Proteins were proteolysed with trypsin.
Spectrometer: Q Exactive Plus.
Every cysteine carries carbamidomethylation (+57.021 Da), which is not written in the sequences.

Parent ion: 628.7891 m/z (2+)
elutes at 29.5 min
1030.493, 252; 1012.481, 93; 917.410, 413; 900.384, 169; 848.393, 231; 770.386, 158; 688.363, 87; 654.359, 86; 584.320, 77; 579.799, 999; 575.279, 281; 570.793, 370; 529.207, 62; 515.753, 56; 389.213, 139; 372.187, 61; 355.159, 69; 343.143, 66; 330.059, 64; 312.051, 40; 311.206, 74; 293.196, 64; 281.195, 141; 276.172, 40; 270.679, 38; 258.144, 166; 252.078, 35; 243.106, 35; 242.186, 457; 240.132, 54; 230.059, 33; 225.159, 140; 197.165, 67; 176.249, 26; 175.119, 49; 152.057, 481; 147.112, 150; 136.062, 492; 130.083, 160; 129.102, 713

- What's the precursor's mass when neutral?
  Neutral mass = 2 × (m/z − 1.00728) = 1255.564 Da.

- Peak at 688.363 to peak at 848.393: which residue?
  Spacing 160.030 -> cysteine (C) with carbamidomethylation, residue mass 160.031.

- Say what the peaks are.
  147.11 y1 | 389.21 y3 | 575.28 y5 | 688.36 y6 | 848.39 y7 | 242.19 b2 | 129.10 y1-H2O | 258.14 y2-NH3 | 372.19 y3-NH3 | 917.41 y8-H3PO4 | 1030.49 y9-H3PO4 | 515.75 y9-H3PO4(2+) | 225.16 b2-NH3 | 311.21 b3-H3PO4 | 584.32 b5-H3PO4 | 770.39 b7-H3PO4 | 1012.48 b9-H3PO4 | 579.80 parent-H3PO4(2+)

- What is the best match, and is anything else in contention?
  KLS[Phospho]CLGENQK (confidence 0.99)

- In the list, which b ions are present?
  b2.

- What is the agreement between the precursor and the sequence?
  Taking 628.7889 as the calculated m/z, the error equals +0.4 ppm.

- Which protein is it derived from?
  Germinal center-associated signaling and motility-like protein (GCSAML, Q5JQS6), residues 8 to 17.

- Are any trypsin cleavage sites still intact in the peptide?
  Missed sites: 1, after K1.